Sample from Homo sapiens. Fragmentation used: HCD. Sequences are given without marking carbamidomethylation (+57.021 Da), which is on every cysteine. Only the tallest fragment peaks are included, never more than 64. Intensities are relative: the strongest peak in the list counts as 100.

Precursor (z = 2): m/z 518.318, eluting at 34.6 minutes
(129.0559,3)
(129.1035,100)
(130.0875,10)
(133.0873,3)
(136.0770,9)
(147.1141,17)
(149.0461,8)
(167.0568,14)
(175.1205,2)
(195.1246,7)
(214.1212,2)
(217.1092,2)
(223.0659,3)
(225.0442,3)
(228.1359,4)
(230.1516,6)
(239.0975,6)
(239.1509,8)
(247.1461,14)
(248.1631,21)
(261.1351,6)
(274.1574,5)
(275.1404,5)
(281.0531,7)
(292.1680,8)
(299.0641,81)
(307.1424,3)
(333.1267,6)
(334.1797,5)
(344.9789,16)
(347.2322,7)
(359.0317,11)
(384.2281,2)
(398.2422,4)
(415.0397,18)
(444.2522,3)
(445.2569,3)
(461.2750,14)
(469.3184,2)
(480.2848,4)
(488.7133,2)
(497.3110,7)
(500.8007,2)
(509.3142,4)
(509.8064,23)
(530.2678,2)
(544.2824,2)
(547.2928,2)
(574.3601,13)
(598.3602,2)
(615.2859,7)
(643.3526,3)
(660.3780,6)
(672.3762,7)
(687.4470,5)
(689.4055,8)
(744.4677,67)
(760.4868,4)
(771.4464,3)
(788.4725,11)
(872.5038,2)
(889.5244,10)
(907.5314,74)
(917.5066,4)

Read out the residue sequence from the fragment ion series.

Precursor: m/z 518.318; charge: 2+; neutral mass: 1034.621 Da.

y series, read from the C-terminus, starting from water plus a proton (19.018):
y1 147.1141: +128.0963 = K
y2 248.1631: +101.0490 = T
y3 347.2322: +99.0691 = V
y4 461.2750: +114.0428 = N
y5 574.3601: +113.0851 = L/I
y6 687.4470: +113.0869 = L/I
y7 744.4677: +57.0207 = G
y8 907.5314: +163.0637 = Y
The gap from the last y ion to the whole peptide (MH+) is 128.10, which corresponds to K

Starting from a proton (1.007), the b series reads from the N-terminus:
b2 292.1680: +291.1607 = a gap (could be K + Y, in either order)
b 689.4055: +397.2375 = a gap that this step does not resolve
b 788.4725: +99.0670 = V
b 889.5244: +101.0519 = T
MH+ - H2O - last b ion: 128.09 = K

The peptide comes out as KYGLLNVTK, calculated mass 1034.612 Da. The mass differences alone cannot distinguish L from I.

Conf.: near certain, 99%
Peak annotations:
ion	m/z
y1-H2O	129.1035
y8	907.5314
y7	744.4677
parent-NH3++	509.8064
y2	248.1631
y1	147.1141
y4	461.2750
y5	574.3601
b7	788.4725
y1-NH3	130.0875
b8	889.5244
Y immonium	136.0770
b2	292.1680
b6	689.4055
y3	347.2322
b6-NH3	672.3762
y2-H2O	230.1516
y6	687.4470
b2-NH3	275.1404
b2-H2O	274.1574
YGL internal	334.1797
GLLN internal	398.2422
parent-H2O++	509.3142
LN internal	228.1359
b7-NH3	771.4464
y4-NH3	444.2522
NV internal	214.1212